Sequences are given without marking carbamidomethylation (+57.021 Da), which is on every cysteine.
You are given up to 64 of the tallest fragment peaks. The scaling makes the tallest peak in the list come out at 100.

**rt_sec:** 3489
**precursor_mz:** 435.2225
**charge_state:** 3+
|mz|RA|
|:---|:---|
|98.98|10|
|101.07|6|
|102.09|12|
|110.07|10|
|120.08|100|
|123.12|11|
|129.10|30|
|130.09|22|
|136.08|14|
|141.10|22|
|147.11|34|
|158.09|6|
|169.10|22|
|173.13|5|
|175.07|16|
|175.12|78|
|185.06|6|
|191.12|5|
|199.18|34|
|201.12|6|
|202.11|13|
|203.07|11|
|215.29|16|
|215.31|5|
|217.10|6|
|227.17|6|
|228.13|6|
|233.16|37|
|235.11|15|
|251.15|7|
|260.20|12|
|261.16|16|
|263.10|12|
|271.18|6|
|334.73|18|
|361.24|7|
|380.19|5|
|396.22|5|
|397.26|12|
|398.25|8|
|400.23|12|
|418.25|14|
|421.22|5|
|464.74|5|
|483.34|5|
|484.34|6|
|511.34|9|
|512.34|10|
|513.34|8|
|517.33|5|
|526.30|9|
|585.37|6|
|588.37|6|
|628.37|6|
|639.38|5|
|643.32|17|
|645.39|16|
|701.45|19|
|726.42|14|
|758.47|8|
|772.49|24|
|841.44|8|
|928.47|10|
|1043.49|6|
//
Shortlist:
  LFDSDSLEHLK - secure, 99%
Modifications: none
Chemical formula: C58H90N14O20
Calculated monoisotopic mass: 1302.6456 Da
Error: +0.1 ppm
Intensity explained: 38%
Bonds covered: 9 of 10
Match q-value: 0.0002
Precursor neutral mass: 1302.646 Da
Ion assignments: 120.08 (Imm-F), 233.16 (a2), 147.11 (y1), 129.10 (y1-H2O), 130.09 (y1-NH3), 261.16 (b2), 726.42 (y6), 260.20 (y2), 397.26 (y3), 110.07 (Imm-H), 928.47 (y8), 526.30 (y4), 841.44 (y7), 1043.49 (y9), 380.19 (internal LEH), 639.38 (y5), 464.74 (y8(2+)), 421.22 (y7(2+))

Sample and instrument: Protein digestion was performed with trypsin. Instrument: Q Exactive HF-X (fragmentation by HCD).